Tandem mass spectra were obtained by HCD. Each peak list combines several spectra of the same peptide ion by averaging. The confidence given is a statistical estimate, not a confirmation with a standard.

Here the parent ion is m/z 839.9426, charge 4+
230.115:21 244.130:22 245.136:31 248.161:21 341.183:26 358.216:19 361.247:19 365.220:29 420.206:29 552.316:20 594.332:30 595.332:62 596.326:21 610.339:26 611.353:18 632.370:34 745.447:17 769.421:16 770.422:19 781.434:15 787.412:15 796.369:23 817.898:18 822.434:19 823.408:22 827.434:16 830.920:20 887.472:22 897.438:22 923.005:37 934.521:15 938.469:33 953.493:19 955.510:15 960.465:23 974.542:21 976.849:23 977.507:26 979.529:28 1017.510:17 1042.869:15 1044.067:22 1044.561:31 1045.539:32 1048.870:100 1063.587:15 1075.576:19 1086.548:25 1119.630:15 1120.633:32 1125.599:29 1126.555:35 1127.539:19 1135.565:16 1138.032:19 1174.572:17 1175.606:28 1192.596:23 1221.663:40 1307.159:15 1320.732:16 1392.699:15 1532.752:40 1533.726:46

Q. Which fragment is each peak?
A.
* 248.16 = y2
* 361.25 = y3
* 632.37 = y6
* 745.45 = y7
* 974.54 = y9
* 887.47 = y16^2
* 923.01 = y17^2
* 979.53 = y18^2
* 1044.07 = y19^2
* 1125.60 = y20^2
* 976.85 = y27^3
* 1048.87 = y29^3
* 1086.55 = y30^3
* 823.41 = b8
* 1135.57 = b21^2
* 1126.56 = b21-H2O^2
* 1044.56 = y19^2 iso1

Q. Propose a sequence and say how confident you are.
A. VISEAGHEGKVYELAGDRAWTLTQLAAELTK
Certainty: high

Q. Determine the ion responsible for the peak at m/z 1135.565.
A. At m/z 1135.565: b21^2, corresponding to the first 21 residues (VISEAGHEGKVYELAGDRAWT), charge 2+.

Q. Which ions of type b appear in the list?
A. b8 and b21.

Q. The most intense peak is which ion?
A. You are looking at y29^3 at m/z 1048.870, which corresponds to the last 29 residues (SEAGHEGKVYELAGDRAWTLTQLAAELTK), charge 3+.

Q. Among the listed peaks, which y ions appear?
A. y2, y3, y6, y7, y9, y16, y17, y18, y19, y20, y27, y29 and y30.